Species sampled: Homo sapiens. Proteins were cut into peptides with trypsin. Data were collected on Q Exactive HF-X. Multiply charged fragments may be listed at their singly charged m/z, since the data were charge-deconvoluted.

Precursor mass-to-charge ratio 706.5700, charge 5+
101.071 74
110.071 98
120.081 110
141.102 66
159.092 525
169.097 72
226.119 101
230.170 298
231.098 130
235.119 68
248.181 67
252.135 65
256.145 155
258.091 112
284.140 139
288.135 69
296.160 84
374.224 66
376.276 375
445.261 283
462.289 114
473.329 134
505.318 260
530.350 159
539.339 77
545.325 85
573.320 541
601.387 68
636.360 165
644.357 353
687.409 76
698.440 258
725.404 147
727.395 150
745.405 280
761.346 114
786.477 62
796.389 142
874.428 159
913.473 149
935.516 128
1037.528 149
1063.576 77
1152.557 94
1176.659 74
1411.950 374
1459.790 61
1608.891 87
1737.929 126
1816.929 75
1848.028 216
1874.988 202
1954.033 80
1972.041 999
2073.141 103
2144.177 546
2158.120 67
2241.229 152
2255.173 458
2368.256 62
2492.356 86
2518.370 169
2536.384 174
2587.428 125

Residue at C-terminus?
Lysine [K].

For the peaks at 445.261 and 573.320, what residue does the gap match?
A residue mass of 128.059, that of glutamine (Q), matches the observed gap of 128.059.

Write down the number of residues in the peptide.
Residues: 25.

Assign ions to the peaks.
y1 376.276 | y2 505.318 | y3 636.360 | y4 796.389 | y7 1037.528 | y8 1152.557 | y10 1608.891 | y11 1737.929 | y12 1874.988 | y13 1972.041 | y14 2158.120 | y15 2255.173 | y16 2368.256 | b2 374.224 | b3 445.261 | b4 573.320 | b5 644.357 | b6 745.405 | y13-18 1954.033 | b6-18 727.395 | b7-18 913.473 | a4 545.325 | int TE 231.098 | int PH 235.119 | int PW-28 256.145 | int PW 284.140 | int TW 288.135 | int PHEK(tmt)VD 935.516 | imm(Q) 101.071 | imm(H) 110.071 | imm(W) 159.092 | intact tag 230.170

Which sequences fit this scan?
(tmt)-SGAQATWTELPWPHEK(tmt)VDGALC(cam)MEK(tmt) (prob. 99%)

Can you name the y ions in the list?
y1, y2, y3, y4, y7, y8, y10, y11, y12, y13, y14, y15 and y16.

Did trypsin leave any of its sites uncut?
1: after K16.